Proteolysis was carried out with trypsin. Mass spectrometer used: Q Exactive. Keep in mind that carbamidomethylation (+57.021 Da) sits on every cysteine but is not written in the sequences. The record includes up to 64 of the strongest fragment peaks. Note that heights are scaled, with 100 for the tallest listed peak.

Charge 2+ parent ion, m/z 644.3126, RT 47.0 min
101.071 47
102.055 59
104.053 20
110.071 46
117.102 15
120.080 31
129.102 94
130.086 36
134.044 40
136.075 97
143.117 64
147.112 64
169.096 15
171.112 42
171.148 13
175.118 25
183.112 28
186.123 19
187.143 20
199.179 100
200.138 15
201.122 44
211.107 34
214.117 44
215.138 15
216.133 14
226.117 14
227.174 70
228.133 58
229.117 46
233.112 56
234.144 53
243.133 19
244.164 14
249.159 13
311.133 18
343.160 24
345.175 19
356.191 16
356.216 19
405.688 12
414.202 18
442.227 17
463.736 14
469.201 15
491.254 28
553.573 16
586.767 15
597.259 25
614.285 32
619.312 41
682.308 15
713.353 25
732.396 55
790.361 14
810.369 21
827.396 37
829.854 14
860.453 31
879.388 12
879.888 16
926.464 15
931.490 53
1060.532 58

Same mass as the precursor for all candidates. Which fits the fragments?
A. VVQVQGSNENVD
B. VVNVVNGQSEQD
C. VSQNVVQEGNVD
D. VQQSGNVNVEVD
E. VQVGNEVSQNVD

Candidate D. The matched b and y ions number 2 for A, 1 for B, 2 for C, 8 for D and 4 for E.

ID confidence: 99%
Ions assigned:
mz,ion
101.071,Q immonium
102.055,E immonium
134.044,y1
200.138,a2
211.107,b2-17
228.133,b2
233.112,y2
356.191,b3
597.259,b6-17
614.285,b6
713.353,b7
810.369,b8-17
827.396,b8
926.464,b9